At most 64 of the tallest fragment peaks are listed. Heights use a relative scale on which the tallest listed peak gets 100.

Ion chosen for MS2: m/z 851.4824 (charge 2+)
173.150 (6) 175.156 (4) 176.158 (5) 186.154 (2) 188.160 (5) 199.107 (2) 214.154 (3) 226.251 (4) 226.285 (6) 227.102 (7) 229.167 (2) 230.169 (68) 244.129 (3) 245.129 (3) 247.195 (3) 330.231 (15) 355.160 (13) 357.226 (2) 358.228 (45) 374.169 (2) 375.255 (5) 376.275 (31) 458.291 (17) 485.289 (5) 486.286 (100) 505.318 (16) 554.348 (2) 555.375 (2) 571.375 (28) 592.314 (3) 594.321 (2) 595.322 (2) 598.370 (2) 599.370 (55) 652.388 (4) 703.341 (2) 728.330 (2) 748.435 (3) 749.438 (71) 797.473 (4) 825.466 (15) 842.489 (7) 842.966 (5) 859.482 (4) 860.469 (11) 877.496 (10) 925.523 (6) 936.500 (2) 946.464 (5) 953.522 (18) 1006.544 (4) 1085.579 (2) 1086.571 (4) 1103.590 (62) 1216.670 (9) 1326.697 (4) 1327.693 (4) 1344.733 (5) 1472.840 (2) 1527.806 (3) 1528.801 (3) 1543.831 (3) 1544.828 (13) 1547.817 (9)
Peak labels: b2 at 486.29; y4 at 749.44; tag ion at 230.17; y7 at 1103.59; b3 at 599.37; b1 at 358.23; y1 at 376.28; a3 at 571.38; b6 at 953.52; a2 at 458.29; y2 at 505.32; b5 at 825.47; a1 at 330.23; int. PEQ at 355.16; y5-NH3 at 860.47; y5 at 877.50; y8 at 1216.67; int. PE at 227.10; a6 at 925.52; parent-NH3++ at 842.97; y9 at 1344.73; y5-H2O at 859.48; y3 at 652.39; b9 isotope at 1327.69; a5 at 797.47; y6 at 1006.54; y7-NH3 at 1086.57; b9 at 1326.70; int. PF at 245.13; int. PFE at 374.17; y7-H2O at 1085.58; b6-NH3 at 936.50; int. PE-CO at 199.11
Top candidate: (tmt)-QQLPEQPFEK(tmt) [high, 99%]
Mods: a TMT 6/10/11-plex tag on the N-terminus and a TMT 6/10/11-plex tag on K10
Intensity explained: 84%
Bonds covered: 9 of 9
Organism: Homo sapiens
Neutral mass: 1700.950 Da
Order taken from the database: none

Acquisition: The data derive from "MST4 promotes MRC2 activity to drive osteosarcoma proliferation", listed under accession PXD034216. This one is from Homo sapiens. Recorded for this sample: strain: SaOS-2; material: osteosarcoma cells; tmt mix: MST4 overexpression and empty vector control, three replicates each. The proteins had been digested by trypsin. The mass spectrometer used was Orbitrap Fusion, with HCD as the fragmentation method.